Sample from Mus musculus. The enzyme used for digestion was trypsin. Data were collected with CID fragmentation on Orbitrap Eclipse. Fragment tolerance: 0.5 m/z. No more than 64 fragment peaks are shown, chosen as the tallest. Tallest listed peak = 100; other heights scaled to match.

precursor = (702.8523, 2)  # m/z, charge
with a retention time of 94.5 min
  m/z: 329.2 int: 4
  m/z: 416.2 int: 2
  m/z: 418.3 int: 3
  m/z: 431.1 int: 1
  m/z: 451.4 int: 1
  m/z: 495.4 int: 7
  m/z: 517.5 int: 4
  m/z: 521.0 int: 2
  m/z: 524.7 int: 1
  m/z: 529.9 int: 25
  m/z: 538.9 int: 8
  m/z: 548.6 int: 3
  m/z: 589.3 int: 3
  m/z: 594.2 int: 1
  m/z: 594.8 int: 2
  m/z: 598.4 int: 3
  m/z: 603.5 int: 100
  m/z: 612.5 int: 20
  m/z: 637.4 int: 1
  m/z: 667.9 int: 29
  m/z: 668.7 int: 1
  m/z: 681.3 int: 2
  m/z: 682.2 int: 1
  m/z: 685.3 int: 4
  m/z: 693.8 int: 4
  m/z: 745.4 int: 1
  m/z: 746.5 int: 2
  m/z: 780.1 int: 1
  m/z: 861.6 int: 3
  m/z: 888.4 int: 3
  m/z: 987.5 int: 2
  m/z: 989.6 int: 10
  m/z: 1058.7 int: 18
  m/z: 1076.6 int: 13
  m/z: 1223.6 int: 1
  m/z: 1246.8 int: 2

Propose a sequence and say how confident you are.
(tmtpro)-IVNDDQSFY
How sure: firm

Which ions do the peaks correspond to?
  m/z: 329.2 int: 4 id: y_2
  m/z: 416.2 int: 2 id: y_3
  m/z: 418.3 int: 3 id: b_1
  m/z: 431.1 int: 1 id: unknown
  m/z: 451.4 int: 1 id: unknown
  m/z: 495.4 int: 7 id: unknown
  m/z: 517.5 int: 4 id: b_2
  m/z: 521.0 int: 2 id: unknown
  m/z: 524.7 int: 1 id: unknown
  m/z: 529.9 int: 25 id: unknown
  m/z: 538.9 int: 8 id: unknown
  m/z: 548.6 int: 3 id: unknown
  m/z: 589.3 int: 3 id: unknown
  m/z: 594.2 int: 1 id: unknown
  m/z: 594.8 int: 2 id: unknown
  m/z: 598.4 int: 3 id: unknown
  m/z: 603.5 int: 100 id: a_3
  m/z: 612.5 int: 20 id: unknown
  m/z: 637.4 int: 1 id: unknown
  m/z: 667.9 int: 29 id: unknown
  m/z: 668.7 int: 1 id: unknown
  m/z: 681.3 int: 2 id: unknown
  m/z: 682.2 int: 1 id: unknown
  m/z: 685.3 int: 4 id: unknown
  m/z: 693.8 int: 4 id: unknown
  m/z: 745.4 int: 1 id: unknown
  m/z: 746.5 int: 2 id: b_4
  m/z: 780.1 int: 1 id: unknown
  m/z: 861.6 int: 3 id: b_5
  m/z: 888.4 int: 3 id: y_7
  m/z: 987.5 int: 2 id: y_8
  m/z: 989.6 int: 10 id: b_6
  m/z: 1058.7 int: 18 id: b_7-H2O
  m/z: 1076.6 int: 13 id: b_7
  m/z: 1223.6 int: 1 id: unknown
  m/z: 1246.8 int: 2 id: unknown

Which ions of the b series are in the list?
b1, b2, b4, b5, b6 and b7.

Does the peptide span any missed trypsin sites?
No missed sites.

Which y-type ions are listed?
y2, y3, y7 and y8.

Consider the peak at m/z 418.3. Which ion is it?
The identity of the m/z 418.3 peak is b_1: the first residue (I), charge 1+.